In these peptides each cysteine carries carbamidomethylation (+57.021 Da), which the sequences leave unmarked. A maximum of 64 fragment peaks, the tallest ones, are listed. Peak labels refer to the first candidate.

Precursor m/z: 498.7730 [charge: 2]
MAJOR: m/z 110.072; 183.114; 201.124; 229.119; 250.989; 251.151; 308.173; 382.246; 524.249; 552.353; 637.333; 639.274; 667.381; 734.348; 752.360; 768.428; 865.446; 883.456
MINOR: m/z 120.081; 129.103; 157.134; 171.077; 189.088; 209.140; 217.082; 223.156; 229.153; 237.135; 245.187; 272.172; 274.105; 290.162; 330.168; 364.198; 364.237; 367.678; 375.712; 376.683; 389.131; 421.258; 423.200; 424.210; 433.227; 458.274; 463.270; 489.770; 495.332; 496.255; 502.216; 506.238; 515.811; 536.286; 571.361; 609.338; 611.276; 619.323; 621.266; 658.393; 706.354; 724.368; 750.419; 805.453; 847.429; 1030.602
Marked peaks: 245.19 -> y2 +LL, 382.25 -> y3 +H, 495.33 -> y4 +I, 552.35 -> y5 +G, 667.38 -> y6 +D, 768.43 -> y7 +T, 883.46 -> y8 +D, 229.12 -> b2 +LD, 330.17 -> b3 +T, 502.22 -> b5 +DG, 752.36 -> b7 +IH, 376.68 -> b7²⁺, 865.45 -> b8 +L, 433.23 -> b8²⁺, 364.24 -> y3-H2O, 750.42 -> y7-H2O, 375.71 -> y7-H2O²⁺, 734.35 -> b7-H2O, 367.68 -> b7-H2O²⁺, 847.43 -> b8-H2O, 201.12 -> a2, 724.37 -> a7, 489.77 -> p-H2O²⁺, 189.09 -> int. DT-CO, 217.08 -> int. DT, 223.16 -> int. IH-CO, 251.15 -> int. IH, 274.11 -> int. TDG, 308.17 -> int. GIH, 389.13 -> int. DTDG, 421.26 -> int. GIHL, 423.20 -> int. DGIH, 110.07 -> immonium H
Call: LDTDGIHLL
Certainty: very high
Calculated mass: 995.5288 Da | Precursor error: +2.7 ppm | Cleavages seen: 8 of 8 | Protein: Cyclin-dependent kinase 18 (CDK18, Q07002) | Residues: 394-402 | Species: Homo sapiens | Order not shown by the fragments: none

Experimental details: Source species: Homo sapiens. Dissociation method: HCD.